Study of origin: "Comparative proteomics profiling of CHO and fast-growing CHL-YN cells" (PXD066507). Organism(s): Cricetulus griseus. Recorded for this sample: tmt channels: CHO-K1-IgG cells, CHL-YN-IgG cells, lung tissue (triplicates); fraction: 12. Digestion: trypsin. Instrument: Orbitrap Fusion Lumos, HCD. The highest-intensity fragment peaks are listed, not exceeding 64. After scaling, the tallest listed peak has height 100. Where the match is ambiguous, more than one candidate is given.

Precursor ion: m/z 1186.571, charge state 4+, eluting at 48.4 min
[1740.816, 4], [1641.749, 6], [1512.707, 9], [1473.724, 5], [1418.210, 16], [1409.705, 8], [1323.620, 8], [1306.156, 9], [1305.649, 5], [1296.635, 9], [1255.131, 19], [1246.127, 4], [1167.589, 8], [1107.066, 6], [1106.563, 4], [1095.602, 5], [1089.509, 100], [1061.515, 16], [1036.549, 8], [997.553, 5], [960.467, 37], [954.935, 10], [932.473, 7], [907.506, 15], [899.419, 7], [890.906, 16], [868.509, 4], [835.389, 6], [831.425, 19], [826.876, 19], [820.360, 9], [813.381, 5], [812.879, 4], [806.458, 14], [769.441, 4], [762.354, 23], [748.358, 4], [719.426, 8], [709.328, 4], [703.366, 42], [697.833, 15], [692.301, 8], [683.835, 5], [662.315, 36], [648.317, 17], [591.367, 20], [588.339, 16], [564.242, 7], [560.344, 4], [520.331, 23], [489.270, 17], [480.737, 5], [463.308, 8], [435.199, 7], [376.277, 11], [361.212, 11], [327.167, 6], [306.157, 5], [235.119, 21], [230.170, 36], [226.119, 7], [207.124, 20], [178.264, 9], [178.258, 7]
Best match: [TMT6plex]-MQVDQEEPHAEEQQPQTPAENK[TMT6plex]VESEEMETSQAGSK[TMT6plex]
Estimated confidence: very high
Monoisotopic mass: 4742.2532 Da
Bonds covered: 29 of 35
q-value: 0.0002
Neutral mass: 4742.255 Da
Peak assignments:
int. PH-CO: 207.12
int. QP: 226.12
intact tag: 230.17
int. PH: 235.12
int. PHA: 306.16
int. PQT: 327.17
b1: 361.21
y1: 376.28
int. EPHA: 435.20
y2: 463.31
b2: 489.27
y3: 520.33
a3: 560.34
int. PHAEE: 564.24
b3: 588.34
y4: 591.37
b9++: 662.32
int. PHAEEQ: 692.30
b10++: 697.83
b4: 703.37
y5: 719.43
b11++: 762.35
int. PAENK[TMT6plex]: 769.44
y6: 806.46
b12++: 826.88
b5: 831.43
int. PAENK[TMT6plex]V: 868.51
b13++: 890.91
y7: 907.51
a6: 932.47
b14++: 954.94
b6: 960.47
y8: 1036.55
a7: 1061.52
b7: 1089.51
y16++: 1106.56
y16++ isotope: 1107.07
y9: 1167.59
y19-H2O++: 1246.13
y19++: 1255.13
y10: 1296.64
y20++: 1305.65
y20++ isotope: 1306.16
b9: 1323.62
y22-NH3++: 1409.71
y22++: 1418.21
y23-NH3++: 1473.72
y12: 1512.71
y13: 1641.75
y14: 1740.82